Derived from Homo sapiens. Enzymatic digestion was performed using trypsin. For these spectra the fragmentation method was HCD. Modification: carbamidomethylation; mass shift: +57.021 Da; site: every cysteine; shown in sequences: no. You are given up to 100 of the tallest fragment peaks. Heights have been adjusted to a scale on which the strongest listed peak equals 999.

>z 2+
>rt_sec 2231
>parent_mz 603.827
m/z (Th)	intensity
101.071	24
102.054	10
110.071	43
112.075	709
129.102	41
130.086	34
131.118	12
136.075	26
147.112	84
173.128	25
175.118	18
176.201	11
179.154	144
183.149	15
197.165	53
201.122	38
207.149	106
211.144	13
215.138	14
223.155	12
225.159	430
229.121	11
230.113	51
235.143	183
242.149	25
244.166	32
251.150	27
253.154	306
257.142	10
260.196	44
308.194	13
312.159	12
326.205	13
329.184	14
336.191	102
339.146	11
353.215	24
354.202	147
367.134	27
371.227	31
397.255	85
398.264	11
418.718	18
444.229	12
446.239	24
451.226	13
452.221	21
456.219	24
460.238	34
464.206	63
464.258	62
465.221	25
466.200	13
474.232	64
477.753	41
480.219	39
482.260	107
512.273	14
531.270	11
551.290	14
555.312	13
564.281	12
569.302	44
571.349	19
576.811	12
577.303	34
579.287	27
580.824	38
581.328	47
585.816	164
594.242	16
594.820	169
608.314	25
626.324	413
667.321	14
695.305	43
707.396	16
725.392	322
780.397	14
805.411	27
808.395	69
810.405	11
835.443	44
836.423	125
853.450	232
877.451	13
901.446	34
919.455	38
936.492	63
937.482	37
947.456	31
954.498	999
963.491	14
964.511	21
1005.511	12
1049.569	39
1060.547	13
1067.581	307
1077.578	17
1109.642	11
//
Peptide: (+42.01)-PLTQVGGDHIK [0.99]
Elemental formula: C53H87N15O17
Intensity explained: 77%
Species: Homo sapiens
Order taken from the database: G7-D8
Peaks accounted for: {"immonium Q": 101.07, "immonium H": 110.07, "a1+": 112.08, "y1-H2O+": 129.10, "y1-NH3+": 130.09, "y1+": 147.11, "internal LT": 215.14, "internal HI-CO": 223.16, "a2+": 225.16, "internal TQ": 230.11, "b2-H2O+": 235.14, "internal HI": 251.15, "b2+": 253.15, "y2+": 260.20, "a3+": 326.21, "internal TQV": 329.18, "b3-H2O+": 336.19, "b3+": 354.20, "internal GGDH": 367.13, "y3+": 397.26, "y8-NH3++": 418.72, "b9++": 474.23, "y9++": 477.75, "b4+": 482.26, "y5-H2O+": 551.29, "y5+": 569.30, "b5+": 581.33, "precursor-H2O++": 594.82, "y6-H2O+": 608.31, "y6+": 626.32, "y7+": 725.39, "b8+": 810.41, "y8-H2O+": 835.44, "y8-NH3+": 836.42, "y8+": 853.45, "a9+": 919.46, "y9-H2O+": 936.49, "b9+": 947.46, "y9+": 954.50, "y10-H2O+": 1049.57, "b10+": 1060.55, "y10+": 1067.58}